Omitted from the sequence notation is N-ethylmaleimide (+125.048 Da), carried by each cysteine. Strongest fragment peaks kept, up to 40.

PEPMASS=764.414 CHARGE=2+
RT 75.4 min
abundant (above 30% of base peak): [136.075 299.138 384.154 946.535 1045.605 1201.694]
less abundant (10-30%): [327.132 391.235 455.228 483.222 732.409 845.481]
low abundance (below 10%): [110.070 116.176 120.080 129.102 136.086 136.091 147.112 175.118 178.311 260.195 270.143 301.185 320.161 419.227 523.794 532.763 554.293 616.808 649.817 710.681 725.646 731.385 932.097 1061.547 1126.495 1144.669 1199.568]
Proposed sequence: YYGVVTLNQVMLK, 0.99
Molecular formula: C71H114N16O19S
Monoisotopic mass: 1526.8167 Da
Share of listed intensity explained: 83%
Cleavages seen: 9 of 12
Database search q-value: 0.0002
Fragment assignments:
m/z 147.112: y1
m/z 260.195: y2
m/z 391.235: y3
m/z 732.409: y6
m/z 845.481: y7
m/z 946.535: y8
m/z 1045.605: y9
m/z 1144.669: y10
m/z 1201.694: y11
m/z 327.132: b2
m/z 384.154: b3
m/z 483.222: b4
m/z 129.102: y1-H2O
m/z 299.138: a2
m/z 455.228: a4
m/z 320.161: int YGV
m/z 419.227: int YGVV
m/z 136.075: Imm-Y

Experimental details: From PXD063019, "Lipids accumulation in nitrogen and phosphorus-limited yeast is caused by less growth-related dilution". The study's record names Yarrowia lipolytica and Rhodotorula toruloides. Sample conditions: strain: IFO0880; material: cells; method: label-free data-dependent acquisition, Orbitrap Fusion Lumos. The digesting enzyme was trypsin. Fragmentation mode: HCD.